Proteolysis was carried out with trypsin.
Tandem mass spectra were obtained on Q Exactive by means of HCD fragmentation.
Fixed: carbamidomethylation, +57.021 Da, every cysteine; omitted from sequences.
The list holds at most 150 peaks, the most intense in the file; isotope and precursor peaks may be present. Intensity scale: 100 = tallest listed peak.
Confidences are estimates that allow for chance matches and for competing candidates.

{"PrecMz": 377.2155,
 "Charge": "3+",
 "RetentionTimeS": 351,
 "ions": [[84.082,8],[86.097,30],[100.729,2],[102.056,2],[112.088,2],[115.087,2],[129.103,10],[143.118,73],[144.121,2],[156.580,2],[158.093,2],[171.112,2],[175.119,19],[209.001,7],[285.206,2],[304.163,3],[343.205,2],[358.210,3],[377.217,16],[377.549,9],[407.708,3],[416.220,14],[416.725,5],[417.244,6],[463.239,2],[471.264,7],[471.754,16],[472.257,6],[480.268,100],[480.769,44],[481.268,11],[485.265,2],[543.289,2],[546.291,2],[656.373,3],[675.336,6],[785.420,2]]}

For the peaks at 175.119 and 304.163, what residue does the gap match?
The gap is 129.044, which matches glutamate (E), residue mass 129.043.

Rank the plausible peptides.
GIKREEIER (high, 99%)

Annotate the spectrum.
480.268 = y7++, 143.118 = a2+, 480.769 = y7++ isotope, 86.097 = Imm-L/I, 175.119 = y1+, 471.754 = y7-NH3++, 377.217 = prec+++, 416.220 = y6++, 481.268 = y7++ 2nd isotope, 377.549 = prec+++ isotope, 84.082 = Imm-K-NH3, 471.264 = y7-H2O++, 417.244 = y3+, 675.336 = y5+, 472.257 = y7-NH3++ isotope, 416.725 = y6++ isotope, 407.708 = y6-NH3++, 358.210 = y8+++, 304.163 = y2+, 171.112 = b2+, 144.121 = a2+ isotope, 102.056 = Imm-E, 546.291 = y4+, 543.289 = int. KREE, 112.088 = Imm-R-NH3, 158.093 = y1-NH3+, 285.206 = int. KR